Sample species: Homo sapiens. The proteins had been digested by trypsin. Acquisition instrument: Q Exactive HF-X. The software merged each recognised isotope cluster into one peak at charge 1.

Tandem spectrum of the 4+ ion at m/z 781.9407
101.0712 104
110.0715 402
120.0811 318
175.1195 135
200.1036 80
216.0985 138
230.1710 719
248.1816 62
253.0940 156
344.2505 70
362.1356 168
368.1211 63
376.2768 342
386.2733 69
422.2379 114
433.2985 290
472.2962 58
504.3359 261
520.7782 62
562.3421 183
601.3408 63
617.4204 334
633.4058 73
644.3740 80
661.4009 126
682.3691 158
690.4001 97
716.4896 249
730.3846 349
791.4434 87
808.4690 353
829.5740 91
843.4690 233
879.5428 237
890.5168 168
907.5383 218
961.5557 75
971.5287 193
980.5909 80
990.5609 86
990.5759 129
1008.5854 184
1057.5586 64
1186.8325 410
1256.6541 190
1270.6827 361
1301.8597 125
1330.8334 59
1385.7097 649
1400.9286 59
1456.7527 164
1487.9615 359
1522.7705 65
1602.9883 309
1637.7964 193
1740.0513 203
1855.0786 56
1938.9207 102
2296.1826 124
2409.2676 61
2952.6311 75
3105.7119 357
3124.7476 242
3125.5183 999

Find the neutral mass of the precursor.
The neutral mass is 3123.734 Da, from (m/z − 1.00728) × 4.

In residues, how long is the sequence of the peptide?
Its length is 21 residues.

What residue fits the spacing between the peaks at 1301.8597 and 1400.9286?
Gap: 99.0689 | Match: valine (V) | Residue mass: 99.0684

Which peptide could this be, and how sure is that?
[TMT6plex]-RGFAFVTFDDHDSVDK[TMT6plex]IVIQK[TMT6plex], probability 99%

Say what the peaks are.
Imm-Q at 101.0712, Imm-H at 110.0715, Imm-F at 120.0811, tag ion at 230.1710, int. DH at 253.0940, int. DDH at 368.1211, y1 at 376.2768, b1 at 386.2733, y2 at 504.3359, y3 at 617.4204, a4 at 633.4058, b4-NH3 at 644.3740, b4 at 661.4009, y4 at 716.4896, b5-NH3 at 791.4434, b5 at 808.4690, y5 at 829.5740, a6 at 879.5428, b6-NH3 at 890.5168, b6 at 907.5383, a7 at 980.5909, b7-H2O at 990.5759, b7 at 1008.5854, y6 at 1186.8325, b9 at 1270.6827, y7 at 1301.8597, b10 at 1385.7097, y8 at 1400.9286, y9 at 1487.9615, b11 at 1522.7705, y10 at 1602.9883, b12 at 1637.7964, y11 at 1740.0513, y12 at 1855.0786, b15 at 1938.9207, b16 at 2296.1826, b17 at 2409.2676, prec at 3124.7476

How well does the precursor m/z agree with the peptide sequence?
The deviation from the calculated m/z of 781.9404 is +0.4 ppm.

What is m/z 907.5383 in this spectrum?
Identity of m/z 907.5383: b6 - the first 6 residues (RGFAFV), charge 1+.

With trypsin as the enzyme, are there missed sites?
2 in total, after R1 and K16.

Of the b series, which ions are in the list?
b1, b4, b5, b6, b7, b9, b10, b11, b12, b15, b16 and b17.